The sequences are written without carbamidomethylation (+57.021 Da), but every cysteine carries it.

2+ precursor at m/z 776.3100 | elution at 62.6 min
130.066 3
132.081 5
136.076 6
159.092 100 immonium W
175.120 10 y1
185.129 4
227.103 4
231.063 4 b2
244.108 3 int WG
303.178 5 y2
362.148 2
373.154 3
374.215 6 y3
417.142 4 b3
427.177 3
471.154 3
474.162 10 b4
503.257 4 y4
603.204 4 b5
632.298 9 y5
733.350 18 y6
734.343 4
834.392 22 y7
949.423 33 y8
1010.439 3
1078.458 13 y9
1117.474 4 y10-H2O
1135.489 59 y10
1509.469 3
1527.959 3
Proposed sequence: DDWGEDTTEEAQR
Est. probability: 90%
PTMs: none
Molecular formula: C62H90N18O29
Monoisotopic mass: 1550.6121 Da
Matched intensity: 87%
Source protein: Eukaryotic translation initiation factor 5 (EIF5, P55010)
Position in protein: 201-213
Taxon: Homo sapiens
Precursor neutral mass: 1550.605 Da
Order not fixed by the main ion series: none

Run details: The material is from Homo sapiens. Sample conditions: strain: MCF7; material: cell line. Fragmentation | HCD.